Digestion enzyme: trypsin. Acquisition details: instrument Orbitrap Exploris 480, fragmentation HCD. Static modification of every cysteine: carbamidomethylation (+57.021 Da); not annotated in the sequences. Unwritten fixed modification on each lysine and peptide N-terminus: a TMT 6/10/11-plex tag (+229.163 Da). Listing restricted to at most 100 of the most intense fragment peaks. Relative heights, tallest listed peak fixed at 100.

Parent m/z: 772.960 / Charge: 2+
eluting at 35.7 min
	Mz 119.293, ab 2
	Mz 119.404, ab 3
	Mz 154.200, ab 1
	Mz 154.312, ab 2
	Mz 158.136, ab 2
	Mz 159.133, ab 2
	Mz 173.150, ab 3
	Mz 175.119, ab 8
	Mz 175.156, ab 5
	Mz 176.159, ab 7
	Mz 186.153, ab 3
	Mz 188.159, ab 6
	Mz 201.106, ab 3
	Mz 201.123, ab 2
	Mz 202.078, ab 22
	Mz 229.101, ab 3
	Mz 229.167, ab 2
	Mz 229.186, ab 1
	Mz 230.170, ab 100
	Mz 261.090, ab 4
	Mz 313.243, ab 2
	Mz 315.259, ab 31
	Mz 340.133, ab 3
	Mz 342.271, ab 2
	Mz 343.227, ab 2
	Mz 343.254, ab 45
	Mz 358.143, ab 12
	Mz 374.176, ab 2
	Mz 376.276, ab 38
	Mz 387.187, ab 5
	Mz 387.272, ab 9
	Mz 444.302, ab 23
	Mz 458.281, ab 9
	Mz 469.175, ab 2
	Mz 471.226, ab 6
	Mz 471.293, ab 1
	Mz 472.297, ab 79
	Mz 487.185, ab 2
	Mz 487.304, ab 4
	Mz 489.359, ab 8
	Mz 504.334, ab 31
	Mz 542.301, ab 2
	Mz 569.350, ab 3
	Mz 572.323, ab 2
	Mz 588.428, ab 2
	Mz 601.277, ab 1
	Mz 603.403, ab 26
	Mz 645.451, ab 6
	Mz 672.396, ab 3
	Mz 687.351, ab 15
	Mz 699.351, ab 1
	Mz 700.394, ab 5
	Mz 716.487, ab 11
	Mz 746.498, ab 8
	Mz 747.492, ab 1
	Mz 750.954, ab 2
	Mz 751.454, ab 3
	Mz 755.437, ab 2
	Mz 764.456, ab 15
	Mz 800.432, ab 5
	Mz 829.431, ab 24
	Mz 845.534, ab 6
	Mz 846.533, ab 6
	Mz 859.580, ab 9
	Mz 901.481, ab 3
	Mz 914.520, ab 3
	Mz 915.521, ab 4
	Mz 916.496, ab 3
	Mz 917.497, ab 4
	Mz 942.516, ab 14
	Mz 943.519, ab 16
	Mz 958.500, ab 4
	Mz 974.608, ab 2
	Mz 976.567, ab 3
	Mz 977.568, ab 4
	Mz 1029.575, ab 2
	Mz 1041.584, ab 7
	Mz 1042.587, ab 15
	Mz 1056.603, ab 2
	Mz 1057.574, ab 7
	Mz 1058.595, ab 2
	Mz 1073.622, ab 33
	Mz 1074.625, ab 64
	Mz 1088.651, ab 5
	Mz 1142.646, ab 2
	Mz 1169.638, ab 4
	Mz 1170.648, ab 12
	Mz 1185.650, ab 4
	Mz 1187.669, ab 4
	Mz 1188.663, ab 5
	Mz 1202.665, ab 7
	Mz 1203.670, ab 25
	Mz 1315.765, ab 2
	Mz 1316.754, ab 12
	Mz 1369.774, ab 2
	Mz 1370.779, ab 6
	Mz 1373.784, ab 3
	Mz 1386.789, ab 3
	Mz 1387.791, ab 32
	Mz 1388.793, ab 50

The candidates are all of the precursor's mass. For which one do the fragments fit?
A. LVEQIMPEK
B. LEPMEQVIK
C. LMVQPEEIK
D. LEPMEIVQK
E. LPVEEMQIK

Candidate D: LEPMEIVQK. Tally of matched b and y ions: 4 for A, 14 for B, 5 for C, 16 for D and 5 for E.

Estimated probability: 0.99
Interpreted peaks:
* 201.106 = int. PM-28
* 229.101 = int. PM
* 230.170 = tag ion
* 261.090 = int. ME
* 315.259 = a1
* 340.133 = int. EPM-18
* 343.254 = b1
* 358.143 = int. EPM
* 374.176 = int. MEI
* 376.276 = y1
* 444.302 = a2
* 471.226 = int. PMEI
* 472.297 = b2
* 487.185 = int. EPME
* 487.304 = y2-17
* 504.334 = y2
* 569.350 = b3
* 603.403 = y3
* 672.396 = a4
* 700.394 = b4
* 716.487 = y4
* 829.431 = b5
* 845.534 = y5
* 846.533 = y5 iso1
* 914.520 = a6
* 942.516 = b6
* 943.519 = b6 iso1
* 976.567 = y6
* 1041.584 = b7
* 1056.603 = y7-17
* 1073.622 = y7
* 1169.638 = b8
* 1202.665 = y8
Likely co-fragmented peptide: IDNDITGVLK, 2+, precursor 773.47. Ions: b2 458.281, y2 489.359, b3 572.323, y3 588.428, y4 645.451, b4 687.351, y5 746.498, b5 800.432, y6 859.580, b6 901.481, b7 958.500, y7 974.608, b8 1057.574, y8 1088.651, y9 1203.670